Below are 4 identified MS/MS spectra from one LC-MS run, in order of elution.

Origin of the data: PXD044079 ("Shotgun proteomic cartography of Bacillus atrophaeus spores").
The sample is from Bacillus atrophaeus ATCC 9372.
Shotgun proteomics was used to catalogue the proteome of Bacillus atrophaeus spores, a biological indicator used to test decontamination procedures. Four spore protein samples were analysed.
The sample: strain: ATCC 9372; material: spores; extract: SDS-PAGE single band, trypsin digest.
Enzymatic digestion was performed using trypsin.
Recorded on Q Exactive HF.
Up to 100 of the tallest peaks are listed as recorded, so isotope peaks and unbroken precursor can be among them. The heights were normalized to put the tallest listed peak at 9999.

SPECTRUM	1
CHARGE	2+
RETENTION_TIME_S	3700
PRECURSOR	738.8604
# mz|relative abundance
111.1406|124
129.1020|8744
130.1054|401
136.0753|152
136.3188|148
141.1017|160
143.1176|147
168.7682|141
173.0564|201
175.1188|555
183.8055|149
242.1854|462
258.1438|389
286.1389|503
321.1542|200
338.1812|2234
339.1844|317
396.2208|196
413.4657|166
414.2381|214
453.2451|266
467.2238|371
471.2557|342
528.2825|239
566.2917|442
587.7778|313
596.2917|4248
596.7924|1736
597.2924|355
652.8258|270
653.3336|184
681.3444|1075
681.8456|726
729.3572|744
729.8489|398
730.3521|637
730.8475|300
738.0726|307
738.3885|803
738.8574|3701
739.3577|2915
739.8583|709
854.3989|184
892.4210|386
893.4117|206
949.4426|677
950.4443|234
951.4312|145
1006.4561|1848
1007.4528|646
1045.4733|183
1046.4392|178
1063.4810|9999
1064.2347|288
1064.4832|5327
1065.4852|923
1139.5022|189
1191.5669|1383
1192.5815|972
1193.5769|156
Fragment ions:
175.1188  y(1)
338.1812  y(2)
467.2238  y(3)
566.2917  y(4)
729.3572  y(5)
892.4210  y(6)
949.4426  y(7)
1006.4561  y(8)
1063.4810  y(9)
1191.5669  y(10)
596.2917  y(10)(2+)
652.8258  y(11)(2+)
681.3444  y(12)(2+)
173.0564  b(2)
286.1389  b(3)
414.2381  b(4)
471.2557  b(5)
528.2825  b(6)
321.1542  y(2)-NH3
1045.4733  y(9)-H2O
1046.4392  y(9)-NH3
587.7778  y(10)-NH3(2+)
396.2208  b(4)-H2O
453.2451  b(5)-H2O
893.4117  b(9)-H2O
258.1438  a(3)
729.8489  p-H2O(2+)
738.8574  p(2+)
242.1854  internal-LK
136.0753  Imm-Y
339.1844  y(2) 13C
596.7924  y(10)(2+) 13C
597.2924  y(10)(2+) 13C2
653.3336  y(11)(2+) 13C
681.8456  y(12)(2+) 13C
730.3521  p-H2O(2+) 13C
730.8475  p-H2O(2+) 13C2
739.3577  p(2+) 13C
739.8583  p(2+) 13C2
950.4443  y(7) 13C
1007.4528  y(8) 13C
1064.4832  y(9) 13C
1065.4852  y(9) 13C2
Peptide: DGLKGGGYYVEYR
Confidence: firm
Protein's organism: Bacillus atrophaeus

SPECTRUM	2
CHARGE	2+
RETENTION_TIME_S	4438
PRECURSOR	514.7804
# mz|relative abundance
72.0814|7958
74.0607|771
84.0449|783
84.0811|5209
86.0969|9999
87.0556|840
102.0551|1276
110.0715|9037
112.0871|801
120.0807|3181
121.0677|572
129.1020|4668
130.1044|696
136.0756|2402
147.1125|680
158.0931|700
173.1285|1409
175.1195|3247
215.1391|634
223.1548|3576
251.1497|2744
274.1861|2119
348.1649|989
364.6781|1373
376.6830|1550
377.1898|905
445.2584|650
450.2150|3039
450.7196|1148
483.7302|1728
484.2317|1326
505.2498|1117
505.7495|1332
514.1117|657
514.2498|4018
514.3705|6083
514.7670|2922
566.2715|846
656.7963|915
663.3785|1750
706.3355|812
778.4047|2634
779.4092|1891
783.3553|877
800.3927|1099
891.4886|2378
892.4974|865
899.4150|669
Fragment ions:
175.1195  y(1)
274.1861  y(2)
663.3785  y(5)
778.4047  y(6)
891.4886  y(7)
251.1497  b(2)
158.0931  y(1)-NH3
348.1649  b(3)-H2O
223.1548  a(2)
72.0814  Imm-V
84.0449  Imm-E-H2O
86.0969  Imm-L/I
102.0551  Imm-E
110.0715  Imm-H
112.0871  Imm-R-NH3
120.0807  Imm-F
779.4092  y(6) 13C
892.4974  y(7) 13C
Peptide: HLDFLEVR
Confidence: firm
Protein's organism: Bacillus atrophaeus

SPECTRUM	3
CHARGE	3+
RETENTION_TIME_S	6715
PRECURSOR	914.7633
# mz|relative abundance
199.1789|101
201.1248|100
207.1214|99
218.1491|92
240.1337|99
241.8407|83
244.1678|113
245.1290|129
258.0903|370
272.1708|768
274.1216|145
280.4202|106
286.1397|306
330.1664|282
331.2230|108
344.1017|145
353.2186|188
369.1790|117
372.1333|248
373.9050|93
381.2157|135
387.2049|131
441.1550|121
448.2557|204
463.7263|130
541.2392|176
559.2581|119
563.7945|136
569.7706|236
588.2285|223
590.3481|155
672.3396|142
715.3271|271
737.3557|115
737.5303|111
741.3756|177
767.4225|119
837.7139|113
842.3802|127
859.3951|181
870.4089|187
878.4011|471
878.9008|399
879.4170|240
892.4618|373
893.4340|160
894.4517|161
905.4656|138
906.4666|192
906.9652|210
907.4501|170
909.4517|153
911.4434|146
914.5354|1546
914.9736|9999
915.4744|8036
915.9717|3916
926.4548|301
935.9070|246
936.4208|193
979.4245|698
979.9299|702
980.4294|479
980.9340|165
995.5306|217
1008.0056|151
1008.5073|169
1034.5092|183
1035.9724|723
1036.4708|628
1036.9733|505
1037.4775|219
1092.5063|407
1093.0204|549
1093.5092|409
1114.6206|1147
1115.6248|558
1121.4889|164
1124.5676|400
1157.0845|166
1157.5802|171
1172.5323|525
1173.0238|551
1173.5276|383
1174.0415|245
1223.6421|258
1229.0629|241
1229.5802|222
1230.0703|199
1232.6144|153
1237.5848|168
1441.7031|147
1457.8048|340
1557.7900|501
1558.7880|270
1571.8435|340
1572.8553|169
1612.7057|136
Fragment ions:
331.2230  y(2)
926.4548  y(7)
463.7263  y(7)(2+)
569.7706  y(9)(2+)
1237.5848  y(10)
878.4011  y(15)(2+)
935.9070  y(16)(2+)
979.4245  y(17)(2+)
1035.9724  y(18)(2+)
1092.5063  y(19)(2+)
1172.5323  y(20)(2+)
1229.0629  y(21)(2+)
286.1397  b(3)
559.2581  b(5)
672.3396  b(6)
1121.4889  y(9)-NH3
381.2157  b(4)-H2O
541.2392  b(5)-H2O
767.4225  b(7)-H2O
387.2049  internal-LC(+57.02)L
878.9008  y(15)(2+) 13C
979.9299  y(17)(2+) 13C
980.4294  y(17)(2+) 13C2
980.9340  y(17)(2+) 13C3
1036.4708  y(18)(2+) 13C
1036.9733  y(18)(2+) 13C2
1037.4775  y(18)(2+) 13C3
1173.0238  y(20)(2+) 13C
1173.5276  y(20)(2+) 13C2
Peptide: EGVLC(+57.02)LLSDSTNSEVPDFTMSERR
Confidence: good
Protein's organism: Bacillus atrophaeus

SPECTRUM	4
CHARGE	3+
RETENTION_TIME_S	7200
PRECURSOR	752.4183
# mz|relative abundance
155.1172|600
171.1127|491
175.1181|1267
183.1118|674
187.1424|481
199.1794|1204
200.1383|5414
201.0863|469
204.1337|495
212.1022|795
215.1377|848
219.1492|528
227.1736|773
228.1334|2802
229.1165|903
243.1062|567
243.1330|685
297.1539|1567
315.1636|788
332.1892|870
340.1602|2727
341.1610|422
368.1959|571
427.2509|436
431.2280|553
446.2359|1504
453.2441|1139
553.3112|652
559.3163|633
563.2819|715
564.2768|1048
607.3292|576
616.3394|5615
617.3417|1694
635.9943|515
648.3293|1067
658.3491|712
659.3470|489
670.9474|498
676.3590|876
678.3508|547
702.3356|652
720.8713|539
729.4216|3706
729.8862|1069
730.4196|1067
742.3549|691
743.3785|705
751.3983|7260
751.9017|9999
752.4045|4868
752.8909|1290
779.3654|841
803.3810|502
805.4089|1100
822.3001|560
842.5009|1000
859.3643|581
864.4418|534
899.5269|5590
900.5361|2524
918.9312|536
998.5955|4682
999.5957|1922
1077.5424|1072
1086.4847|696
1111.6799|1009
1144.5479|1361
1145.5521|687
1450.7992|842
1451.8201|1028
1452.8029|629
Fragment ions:
204.1337  y(2)
332.1892  y(4)
446.2359  y(5)
559.3163  y(6)
616.3394  y(7)
729.4216  y(8)
842.5009  y(9)
899.5269  y(10)
998.5955  y(11)
1111.6799  y(12)
228.1334  b(2)
315.1636  b(3)
563.2819  b(5)
676.3590  b(6)
805.4089  b(7)
1144.5479  b(10)
297.1539  b(3)-H2O
658.3491  b(6)-H2O
200.1383  a(2)
171.1127  internal-GL
187.1424  internal-TL-CO
199.1794  internal-LI-CO
212.1022  internal-PN
215.1377  internal-TL
227.1736  internal-LI
243.1062  internal-NQ
243.1330  internal-LE
340.1602  internal-PNQ
453.2441  internal-PNQI
341.1610  internal-PNQ 13C
617.3417  y(7) 13C
659.3470  b(6)-H2O 13C
730.4196  y(8) 13C
900.5361  y(10) 13C
999.5957  y(11) 13C
1145.5521  b(10) 13C
Peptide: NISFTLEPNQIVGLIGLNGAGK
Confidence: firm
Protein's organism: Bacillus atrophaeus